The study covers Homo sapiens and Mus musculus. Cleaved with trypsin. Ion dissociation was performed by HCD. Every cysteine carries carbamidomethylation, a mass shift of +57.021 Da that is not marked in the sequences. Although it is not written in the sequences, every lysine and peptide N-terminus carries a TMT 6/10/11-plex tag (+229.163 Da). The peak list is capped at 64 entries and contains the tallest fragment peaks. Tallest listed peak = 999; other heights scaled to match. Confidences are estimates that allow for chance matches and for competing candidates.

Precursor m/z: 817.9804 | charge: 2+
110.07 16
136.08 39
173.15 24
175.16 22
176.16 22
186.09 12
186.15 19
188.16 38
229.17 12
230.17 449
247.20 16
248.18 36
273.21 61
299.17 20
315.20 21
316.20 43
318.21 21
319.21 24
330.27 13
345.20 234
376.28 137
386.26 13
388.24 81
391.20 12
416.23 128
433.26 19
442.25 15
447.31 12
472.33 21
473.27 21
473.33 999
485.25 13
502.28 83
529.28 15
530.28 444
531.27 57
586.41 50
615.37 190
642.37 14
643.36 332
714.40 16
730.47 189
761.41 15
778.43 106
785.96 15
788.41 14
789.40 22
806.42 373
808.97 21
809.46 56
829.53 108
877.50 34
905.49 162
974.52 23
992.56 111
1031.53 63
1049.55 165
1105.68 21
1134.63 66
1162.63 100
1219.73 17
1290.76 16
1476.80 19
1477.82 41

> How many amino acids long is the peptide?
It contains 11 residues.

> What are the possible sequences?
DANLYVSGLPK, probability 99%

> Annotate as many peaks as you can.
y2: 473.33
cleaved tag: 230.17
b3: 530.28
b5: 806.42
b4: 643.36
b1: 345.20
a4: 615.37
y5: 730.47
b8: 1049.55
b6: 905.49
y1: 376.28
b2: 416.23
y6: 829.53
a5: 778.43
b9: 1162.63
a3: 502.28
a2: 388.24
a9: 1134.63
b8-H2O: 1031.53
precursor-NH3 2+: 809.46
y3: 586.41
imm(Y): 136.08
a6: 877.50
b7-H2O: 974.52
b5-NH3: 789.40
precursor-H2O 2+: 808.97
y8: 1105.68
ANL internal: 299.17
y9: 1219.73
y10: 1290.76
b5-H2O: 788.41
AN internal: 186.09
NLY internal: 391.20

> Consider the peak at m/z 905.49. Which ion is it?
Ion: b6. m/z: 905.49. Corresponds to the first 6 residues (DANLYV), charge 1+.

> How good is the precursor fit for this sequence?
The m/z should be 817.9795 in theory, so the error is +1.1 ppm.

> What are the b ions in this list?
b1, b2, b3, b4, b5, b6, b8 and b9.

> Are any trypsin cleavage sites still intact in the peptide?
Missed cleavages: none.